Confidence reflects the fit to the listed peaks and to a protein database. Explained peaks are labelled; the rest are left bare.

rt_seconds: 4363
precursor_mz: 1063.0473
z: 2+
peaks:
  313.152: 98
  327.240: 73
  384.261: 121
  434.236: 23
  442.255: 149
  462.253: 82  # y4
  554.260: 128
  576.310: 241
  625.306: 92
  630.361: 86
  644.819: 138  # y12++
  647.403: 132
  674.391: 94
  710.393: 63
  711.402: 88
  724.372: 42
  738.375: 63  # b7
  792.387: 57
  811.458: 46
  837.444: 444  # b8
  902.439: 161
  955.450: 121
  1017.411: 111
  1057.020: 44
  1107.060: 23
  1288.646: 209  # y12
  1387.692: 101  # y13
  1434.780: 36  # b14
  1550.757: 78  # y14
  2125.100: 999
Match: IAGLGYYVPSNVVTNDDLSK, 90%
Mods: none
Molecular formula: C95H149N23O32
Calculated monoisotopic mass: 2124.0739 Da
Mass error: +2.9 ppm
Intensity explained: 28%
Cleavages seen: 5 of 19
Neutral mass: 2124.080 Da

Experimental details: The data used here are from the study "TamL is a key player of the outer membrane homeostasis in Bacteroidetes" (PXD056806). This one is from Flavobacterium johnsoniae. Protease: trypsin. MS/MS acquired on timsTOF Pro.